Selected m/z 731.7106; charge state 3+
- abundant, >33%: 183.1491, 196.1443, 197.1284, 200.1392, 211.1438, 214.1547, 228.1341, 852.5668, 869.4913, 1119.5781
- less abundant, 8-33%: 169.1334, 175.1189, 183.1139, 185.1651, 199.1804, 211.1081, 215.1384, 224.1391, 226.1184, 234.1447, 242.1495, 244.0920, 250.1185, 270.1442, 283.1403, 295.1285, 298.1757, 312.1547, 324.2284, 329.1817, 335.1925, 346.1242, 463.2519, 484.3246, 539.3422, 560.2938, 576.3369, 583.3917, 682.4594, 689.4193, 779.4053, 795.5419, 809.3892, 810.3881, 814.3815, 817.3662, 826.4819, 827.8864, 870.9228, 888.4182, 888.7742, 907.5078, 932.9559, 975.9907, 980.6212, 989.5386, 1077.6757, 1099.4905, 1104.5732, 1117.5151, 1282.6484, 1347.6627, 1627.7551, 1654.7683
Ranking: {"QIPIITDEYPDKNFGSGAVK as its M+1 isotope": "likely"}
Precursor neutral mass: 2192.110 Da (M+1 peak)
Matched peaks: y8 = 779.41, y9 +K = 907.51, y11 +PD = 1119.58, y11 2+ = 560.29, y12 +Y = 1282.65, y15 +TDE = 1627.76, y15 2+ = 814.38, y16 2+ +I = 870.92, y18 2+ +PI = 975.99, b2 +QI = 242.15, b2-H2O = 224.14, a2 = 214.15

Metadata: The study covers Alteromonas macleodii and Ruegeria pomeroyi DSS-3. Experimental condition: strain: DSS-3; material: cells; medium: glucose + acetate. Protease used: trypsin. Tandem mass spectra were obtained on Orbitrap Fusion.